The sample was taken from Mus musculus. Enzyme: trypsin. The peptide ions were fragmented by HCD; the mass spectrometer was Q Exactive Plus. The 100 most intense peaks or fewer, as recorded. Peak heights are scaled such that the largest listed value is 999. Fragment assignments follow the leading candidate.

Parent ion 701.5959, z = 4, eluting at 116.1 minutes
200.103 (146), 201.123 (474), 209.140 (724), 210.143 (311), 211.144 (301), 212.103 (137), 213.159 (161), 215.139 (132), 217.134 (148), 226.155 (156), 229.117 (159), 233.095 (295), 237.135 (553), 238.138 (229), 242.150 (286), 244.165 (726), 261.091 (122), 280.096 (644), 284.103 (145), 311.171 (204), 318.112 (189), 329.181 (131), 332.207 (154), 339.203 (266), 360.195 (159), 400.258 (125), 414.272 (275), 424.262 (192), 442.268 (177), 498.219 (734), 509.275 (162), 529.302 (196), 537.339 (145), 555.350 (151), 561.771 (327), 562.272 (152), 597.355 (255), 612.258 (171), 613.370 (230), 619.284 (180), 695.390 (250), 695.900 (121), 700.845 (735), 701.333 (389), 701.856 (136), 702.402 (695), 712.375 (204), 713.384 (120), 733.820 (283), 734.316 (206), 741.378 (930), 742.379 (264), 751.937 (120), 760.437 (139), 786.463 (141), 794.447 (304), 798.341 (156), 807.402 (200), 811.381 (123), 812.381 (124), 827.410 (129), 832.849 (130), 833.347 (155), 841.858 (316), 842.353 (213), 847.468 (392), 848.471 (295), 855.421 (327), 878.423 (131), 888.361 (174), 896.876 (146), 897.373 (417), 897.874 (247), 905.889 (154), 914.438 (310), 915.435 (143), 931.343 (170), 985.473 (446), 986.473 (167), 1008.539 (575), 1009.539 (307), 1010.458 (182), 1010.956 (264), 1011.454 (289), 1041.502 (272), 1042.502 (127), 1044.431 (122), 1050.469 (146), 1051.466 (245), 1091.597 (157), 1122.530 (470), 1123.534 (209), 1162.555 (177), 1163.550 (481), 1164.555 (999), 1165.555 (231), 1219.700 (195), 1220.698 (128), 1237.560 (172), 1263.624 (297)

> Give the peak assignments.
201.123: b2
217.134: y3-NH3^2+
242.150: internal-AGI
244.165: a3
311.171: b4-H2O
329.181: b4
339.203: internal-PIQ
414.272: a5
424.262: b5-H2O
442.268: b5
537.339: b6-H2O
555.350: b6
561.771: y9^2+
562.272: y9^2+ isotope
597.355: y4
619.284: y10^2+
712.375: y5
713.384: y5 isotope
733.820: y13^2+
734.316: y13^2+ isotope
798.341: y14^2+
827.410: y6
832.849: y15-H2O^2+
833.347: y15-NH3^2+
841.858: y15^2+
842.353: y15^2+ isotope
896.876: y16-H2O^2+
897.373: y16-NH3^2+
897.874: y16-NH3^2+ isotope
905.889: y16^2+
914.438: y7
915.435: y7 isotope
985.473: y8
986.473: y8 isotope
1010.956: y18^2+
1011.454: y18^2+ isotope
1122.530: y9
1123.534: y9 isotope
1237.560: y10

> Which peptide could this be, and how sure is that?
1. TVAGIIVEPIQSEGGDN[Deamidated]HASDDFFRK (very strong, 99%)